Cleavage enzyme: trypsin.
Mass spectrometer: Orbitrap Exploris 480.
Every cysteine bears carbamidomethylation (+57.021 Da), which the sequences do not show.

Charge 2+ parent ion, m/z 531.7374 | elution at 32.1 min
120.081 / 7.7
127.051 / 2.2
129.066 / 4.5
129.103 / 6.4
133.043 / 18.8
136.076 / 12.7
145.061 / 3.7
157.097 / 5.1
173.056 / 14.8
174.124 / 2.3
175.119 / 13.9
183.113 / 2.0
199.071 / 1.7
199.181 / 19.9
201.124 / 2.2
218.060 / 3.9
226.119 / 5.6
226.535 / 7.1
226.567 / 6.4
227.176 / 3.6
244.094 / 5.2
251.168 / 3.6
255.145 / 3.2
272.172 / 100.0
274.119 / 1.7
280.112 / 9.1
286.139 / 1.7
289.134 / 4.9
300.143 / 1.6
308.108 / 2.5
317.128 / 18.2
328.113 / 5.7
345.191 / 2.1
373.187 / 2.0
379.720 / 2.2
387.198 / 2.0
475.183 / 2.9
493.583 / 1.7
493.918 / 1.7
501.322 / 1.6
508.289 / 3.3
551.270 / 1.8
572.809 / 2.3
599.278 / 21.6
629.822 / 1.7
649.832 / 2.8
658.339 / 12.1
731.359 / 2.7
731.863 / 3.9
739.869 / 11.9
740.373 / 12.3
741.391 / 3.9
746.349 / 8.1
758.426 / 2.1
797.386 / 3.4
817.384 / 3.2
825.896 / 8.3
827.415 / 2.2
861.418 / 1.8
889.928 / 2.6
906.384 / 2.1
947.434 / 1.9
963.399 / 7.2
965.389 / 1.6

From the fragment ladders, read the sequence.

The precursor is at m/z 531.7374, its charge is 2+, and its neutral mass is 1061.460 Da.

For the y series, read from the C-terminus and start from water plus a proton (19.018):
y1 175.119: +156.101 = R
y2 272.172: +97.053 = P
y3 387.198: +115.026 = D
y5 599.278: +212.080 = a gap that may be D + P (this step gives no order)
y6 746.349: +147.071 = F
y7 906.384: +160.035 = C(+57.02)
y8 963.399: +57.015 = G
How far from the last y ion to MH+? 99.07 = V

b ions in order from the N-terminus, measured from a proton (1.007):
b ion 157.097: +156.090 = a gap that may be R, or G + V (this step gives no order)
b ion 317.128: +160.031 = C(+57.02)

Sequence with mass gaps: VGCF[212.080]DPR.

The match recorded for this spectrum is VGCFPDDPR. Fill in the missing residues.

212.080: PD, 212.080 by calculation
The whole peptide comes to 1061.460 Da, against 1061.460 measured.

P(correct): 99%
Fragment matches: immonium F (120.081) | a2 (129.103) | immonium C(cam) (133.043) | b2 (157.097) | y1 (175.119) | GC internal (218.060) | y2-NH3 (255.145) | y2 (272.172) | CF-CO internal (280.112) | a3 (289.134) | y5++ (300.143) | CF internal (308.108) | b3 (317.128) | PDD internal (328.113) | y3 (387.198) | FPDD internal (475.183) | y5 (599.278) | y6 (746.349) | y7 (906.384) | y8 (963.399)